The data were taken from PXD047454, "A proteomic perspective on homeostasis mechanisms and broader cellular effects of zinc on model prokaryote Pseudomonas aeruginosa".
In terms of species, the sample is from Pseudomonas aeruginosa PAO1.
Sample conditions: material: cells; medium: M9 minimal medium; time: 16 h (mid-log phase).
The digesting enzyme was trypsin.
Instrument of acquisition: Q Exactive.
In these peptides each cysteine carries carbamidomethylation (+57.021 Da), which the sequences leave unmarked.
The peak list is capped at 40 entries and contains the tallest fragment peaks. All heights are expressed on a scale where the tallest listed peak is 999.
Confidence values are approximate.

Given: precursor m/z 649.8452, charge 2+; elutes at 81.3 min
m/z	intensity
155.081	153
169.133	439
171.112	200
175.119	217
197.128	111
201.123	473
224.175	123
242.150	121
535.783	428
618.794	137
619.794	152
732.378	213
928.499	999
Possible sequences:
- VAAEPVGVICAGR [probable, 90%]
Modifications: only the fixed ones | Calculated mass: 1297.6813 Da | Explained intensity: 61% | From protein: tRNA pseudouridine synthase A (truA, O87016) | Species: Pseudomonas aeruginosa
Fragment assignments:
928.50 → y9
169.13 → internal PV-CO
175.12 → y1
732.38 → y7
171.11 → b2
242.15 → b3
197.13 → internal PV